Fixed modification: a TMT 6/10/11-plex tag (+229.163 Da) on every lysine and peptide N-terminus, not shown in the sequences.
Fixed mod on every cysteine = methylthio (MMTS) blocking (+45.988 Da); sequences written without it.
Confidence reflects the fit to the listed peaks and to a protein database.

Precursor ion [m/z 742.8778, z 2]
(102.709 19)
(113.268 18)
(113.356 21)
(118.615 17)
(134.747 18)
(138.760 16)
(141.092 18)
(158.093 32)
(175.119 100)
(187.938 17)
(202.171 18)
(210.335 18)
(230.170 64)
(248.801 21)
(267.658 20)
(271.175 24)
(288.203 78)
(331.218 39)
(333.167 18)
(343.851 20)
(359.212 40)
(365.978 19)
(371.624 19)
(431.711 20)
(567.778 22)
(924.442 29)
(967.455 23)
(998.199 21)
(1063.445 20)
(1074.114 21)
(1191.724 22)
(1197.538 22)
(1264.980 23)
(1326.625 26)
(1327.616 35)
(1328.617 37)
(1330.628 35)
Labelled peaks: 175.119 = y1 +R, 288.203 = y2 +I, 924.442 = y8, 359.212 = b1 +E, 967.455 = b7, 1197.538 = b9 +TE, 158.093 = y1-NH3, 271.175 = y2-NH3, 331.218 = a1, 230.170 = cleaved tag
Rank 1: ETTMTSSTEIR (99%)
Mods: only the fixed ones | Share of listed intensity explained: 44% | Cleavages seen: 5 of 10 | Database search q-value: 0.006 | Residues the ladder does not order: M4-S7, T8-E9

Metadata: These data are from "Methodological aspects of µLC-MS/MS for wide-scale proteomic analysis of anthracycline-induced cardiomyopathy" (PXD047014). Sample origin: Oryctolagus cuniculus. The sample: strain: New Zealand White; material: left ventricular myocardium; tmt channels: daunorubicin-treated and saline control, 3 animals each. Protease: trypsin. Acquisition details: instrument Q Exactive, fragmentation HCD.